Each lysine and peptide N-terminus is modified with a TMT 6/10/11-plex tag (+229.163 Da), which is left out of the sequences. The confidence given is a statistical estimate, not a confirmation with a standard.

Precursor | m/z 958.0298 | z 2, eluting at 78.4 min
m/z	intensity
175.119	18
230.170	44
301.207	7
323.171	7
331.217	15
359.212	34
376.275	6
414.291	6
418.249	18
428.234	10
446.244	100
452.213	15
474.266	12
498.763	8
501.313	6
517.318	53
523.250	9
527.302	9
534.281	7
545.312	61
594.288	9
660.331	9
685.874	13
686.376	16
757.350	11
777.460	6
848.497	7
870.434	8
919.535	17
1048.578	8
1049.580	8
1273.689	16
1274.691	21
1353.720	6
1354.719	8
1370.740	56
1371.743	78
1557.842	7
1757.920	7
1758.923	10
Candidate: ESVPPQEAAYIINVR
Probability correct: 99%
PTMs: only the fixed ones
Molecular formula: C83[13C]4H140N21[15N]O26
Mass error: +1.9 ppm
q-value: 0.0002
Organism: Drosophila melanogaster
Order taken from the database: P5-Q6, Y10-I11, I12-V14
Peaks accounted for: 175.12 [y1]; 230.17 [intact tag]; 323.17 [int. PPQ]; 331.22 [a1]; 359.21 [b1]; 418.25 [a2]; 428.23 [b2-H2O]; 446.24 [b2]; 452.21 [int. PPQE]; 501.31 [y4]; 517.32 [a3]; 523.25 [int. PPQEA]; 527.30 [b3-H2O]; 545.31 [b3]; 594.29 [int. PPQEAA]; 685.87 [y12^2+]; 686.38 [y12^2+ M+1]; 777.46 [y6]; 848.50 [y7]; 919.54 [y8]; 1048.58 [y9]; 1049.58 [y9 M+1]; 1273.69 [y11]; 1274.69 [y11 M+1]; 1353.72 [y12-NH3]; 1354.72 [y12-NH3 M+1]; 1370.74 [y12]; 1371.74 [y12 M+1]

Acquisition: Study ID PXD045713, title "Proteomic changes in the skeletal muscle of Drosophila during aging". The origin of the sample is Drosophila melanogaster. Recorded for this sample: run type: fraction series; strain: w1118; material: thorax (skeletal muscle), male; mixed conditions: age 1 week and 8 weeks; fraction: 10. Digested with trypsin. MS2 spectra: HCD, acquired on Orbitrap Fusion.